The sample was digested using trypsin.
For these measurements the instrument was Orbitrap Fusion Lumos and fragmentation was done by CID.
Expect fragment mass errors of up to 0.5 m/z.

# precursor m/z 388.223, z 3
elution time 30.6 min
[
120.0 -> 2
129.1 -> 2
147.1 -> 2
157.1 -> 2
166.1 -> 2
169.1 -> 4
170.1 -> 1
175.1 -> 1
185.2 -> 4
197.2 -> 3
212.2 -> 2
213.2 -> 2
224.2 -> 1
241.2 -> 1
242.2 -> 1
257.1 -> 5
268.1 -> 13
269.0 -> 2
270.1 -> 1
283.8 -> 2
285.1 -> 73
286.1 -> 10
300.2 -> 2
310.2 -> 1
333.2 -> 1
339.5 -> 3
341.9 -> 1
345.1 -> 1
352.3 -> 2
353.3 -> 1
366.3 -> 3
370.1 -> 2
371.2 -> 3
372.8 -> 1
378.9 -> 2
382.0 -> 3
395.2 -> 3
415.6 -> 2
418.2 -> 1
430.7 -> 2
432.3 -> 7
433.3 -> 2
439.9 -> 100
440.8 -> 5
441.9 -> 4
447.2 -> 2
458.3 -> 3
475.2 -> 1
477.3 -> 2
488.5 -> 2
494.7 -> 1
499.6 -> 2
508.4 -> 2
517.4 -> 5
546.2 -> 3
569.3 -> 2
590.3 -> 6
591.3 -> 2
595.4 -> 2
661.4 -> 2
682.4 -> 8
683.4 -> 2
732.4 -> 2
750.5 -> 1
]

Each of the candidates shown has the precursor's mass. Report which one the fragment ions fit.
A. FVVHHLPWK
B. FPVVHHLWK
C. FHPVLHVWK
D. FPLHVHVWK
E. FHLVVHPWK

C - FHPVLHVWK. Matched ions (b and y): 8 for A, 4 for B, 13 for C, 8 for D and 8 for E.

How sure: very strong, 99%
Ion assignments: {"y7(2+)": 439.9, "b2 or y4(2+)": 285.1, "b2-17": 268.1, "y5": 682.4, "y3": 432.3, "a2": 257.1, "b6(2+)": 366.3, "y4": 569.3, "y8(2+)": 508.4, "y1": 147.1, "y5 13C": 683.4, "y3 13C": 433.3}